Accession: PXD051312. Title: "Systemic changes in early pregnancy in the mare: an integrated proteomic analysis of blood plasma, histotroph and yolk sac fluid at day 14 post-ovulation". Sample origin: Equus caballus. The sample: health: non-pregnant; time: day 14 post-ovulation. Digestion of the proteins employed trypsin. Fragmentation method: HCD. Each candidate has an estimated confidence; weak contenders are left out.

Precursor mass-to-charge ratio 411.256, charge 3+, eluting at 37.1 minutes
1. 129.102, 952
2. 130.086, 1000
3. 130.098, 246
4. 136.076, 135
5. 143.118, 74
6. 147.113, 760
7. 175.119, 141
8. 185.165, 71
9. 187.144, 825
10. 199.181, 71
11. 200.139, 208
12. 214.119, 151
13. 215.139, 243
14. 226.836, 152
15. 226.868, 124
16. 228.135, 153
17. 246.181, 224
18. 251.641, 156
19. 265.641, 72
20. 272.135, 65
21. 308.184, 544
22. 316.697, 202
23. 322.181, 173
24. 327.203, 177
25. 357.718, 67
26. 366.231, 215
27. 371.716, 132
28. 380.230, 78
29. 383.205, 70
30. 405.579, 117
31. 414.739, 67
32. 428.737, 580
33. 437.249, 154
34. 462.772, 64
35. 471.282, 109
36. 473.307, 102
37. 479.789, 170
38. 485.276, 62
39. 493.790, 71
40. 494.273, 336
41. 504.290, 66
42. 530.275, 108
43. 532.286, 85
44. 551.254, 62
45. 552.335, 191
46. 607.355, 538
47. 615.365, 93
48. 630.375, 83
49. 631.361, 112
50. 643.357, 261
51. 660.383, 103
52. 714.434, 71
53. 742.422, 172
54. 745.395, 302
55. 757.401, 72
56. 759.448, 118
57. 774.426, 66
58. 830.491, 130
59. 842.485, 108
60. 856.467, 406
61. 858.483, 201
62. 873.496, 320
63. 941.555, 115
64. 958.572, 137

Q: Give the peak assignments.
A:
ion	m/z
y1	147.113
y2	246.181
y4	473.307
y9^2+	552.335
b5	660.383
b6	759.448
b6^2+	380.230
b7	873.496
b7^2+	437.249
b8^2+	493.790
y1-H2O	129.102
y1-NH3	130.086
b3-NH3	383.205
b4-NH3	530.275
b4-NH3^2+	265.641
b5-NH3	643.357
b5-NH3^2+	322.181
b6-NH3	742.422
b6-NH3^2+	371.716
b7-NH3	856.467
b7-NH3^2+	428.737
b8-NH3^2+	485.276
precursor-NH3^3+	405.579
int(LVN)	327.203
int(DRFL)	532.286

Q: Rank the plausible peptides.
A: KDRFLVNLVK
Probability: 99%

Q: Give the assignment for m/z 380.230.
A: The m/z 380.230 peak is b6^2+, meaning the first 6 residues (KDRFLV), charge 2+.